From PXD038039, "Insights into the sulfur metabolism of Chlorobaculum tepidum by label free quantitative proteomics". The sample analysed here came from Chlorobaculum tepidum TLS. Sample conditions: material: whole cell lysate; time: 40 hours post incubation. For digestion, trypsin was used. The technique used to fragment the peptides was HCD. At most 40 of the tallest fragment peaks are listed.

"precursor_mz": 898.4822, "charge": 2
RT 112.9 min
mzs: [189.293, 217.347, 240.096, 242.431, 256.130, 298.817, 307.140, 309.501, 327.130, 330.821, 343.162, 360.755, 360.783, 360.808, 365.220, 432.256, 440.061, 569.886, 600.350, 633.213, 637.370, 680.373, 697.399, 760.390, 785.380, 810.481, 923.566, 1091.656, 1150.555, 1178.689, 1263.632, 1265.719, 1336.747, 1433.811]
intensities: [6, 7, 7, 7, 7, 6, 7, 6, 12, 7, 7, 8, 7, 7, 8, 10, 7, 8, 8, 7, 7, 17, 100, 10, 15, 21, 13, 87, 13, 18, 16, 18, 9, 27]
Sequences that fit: {"SSTSPASSPALLPPAVTGR": "99%"}
Modifications: none
Molecular formula: C77H130N22O27
Monoisotopic mass: 1794.9476 Da
Backbone bonds with an ion: 10 of 18
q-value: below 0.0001
From protein: Membrane protein, putative (CT0740, Q8KEE9)
Residues: 309-327
Species: Chlorobaculum tepidum
Order not fixed by the main ion series: S1-S4, P9-A10, P14-A15, V16-R19
Peaks accounted for: internal SPA = 256.130, internal SPAS = 343.162, internal PPAV = 365.220, y4+ = 432.256, y6+ = 600.350, y7-NH3+ = 680.373, y7+ = 697.399, y8+ = 810.481, y9+ = 923.566, y11+ = 1091.656, y12+ = 1178.689, y13+ = 1265.719, y14+ = 1336.747, y15+ = 1433.811